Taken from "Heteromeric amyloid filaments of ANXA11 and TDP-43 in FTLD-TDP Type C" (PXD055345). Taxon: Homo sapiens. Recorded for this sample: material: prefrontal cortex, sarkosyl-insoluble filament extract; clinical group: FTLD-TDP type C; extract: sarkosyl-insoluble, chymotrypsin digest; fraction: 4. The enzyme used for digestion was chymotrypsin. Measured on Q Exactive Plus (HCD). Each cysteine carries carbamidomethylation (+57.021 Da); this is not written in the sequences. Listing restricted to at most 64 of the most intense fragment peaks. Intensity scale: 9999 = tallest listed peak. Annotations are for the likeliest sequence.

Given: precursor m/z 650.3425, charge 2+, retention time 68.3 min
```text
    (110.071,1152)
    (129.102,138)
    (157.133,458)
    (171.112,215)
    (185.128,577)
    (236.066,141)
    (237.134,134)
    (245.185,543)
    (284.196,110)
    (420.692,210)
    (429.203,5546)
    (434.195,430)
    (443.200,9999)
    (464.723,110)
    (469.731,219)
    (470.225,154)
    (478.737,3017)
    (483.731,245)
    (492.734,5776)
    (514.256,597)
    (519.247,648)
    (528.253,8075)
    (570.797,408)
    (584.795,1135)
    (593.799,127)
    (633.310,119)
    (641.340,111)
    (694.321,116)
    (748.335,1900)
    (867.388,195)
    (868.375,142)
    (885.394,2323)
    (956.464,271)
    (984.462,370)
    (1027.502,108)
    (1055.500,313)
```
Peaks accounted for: 110.071 is imm(H); 157.133 is internal AL-CO; 171.112 is internal VA; 185.128 is internal AL; 237.134 is internal HV; 245.185 is y2; 284.196 is internal VAL; 434.195 is b8-H2O^2; 443.200 is b8^2; 483.731 is b9-H2O^2; 492.734 is b9^2; 519.247 is b10-H2O^2; 528.253 is b10^2; 584.795 is b11^2; 633.310 is b6; 641.340 is parent-H2O^2; 748.335 is b7; 867.388 is b8-H2O; 868.375 is b8-NH3; 885.394 is b8; 956.464 is a9; 984.462 is b9; 1027.502 is a10; 1055.500 is b10
Peptide: AGNRFSDHVALL
Posterior probability: 99%
Modifications: none
Molecular formula: C57H90N18O17
Monoisotopic mass: 1298.6731 Da
Precursor mass error: -2.1 ppm
Bond coverage: 6 of 11
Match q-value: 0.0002
Protein: ATP-dependent RNA helicase A (DHX9, Q08211)
Observed mass: 1298.670 Da
Order not fixed by the main ion series: A1-S6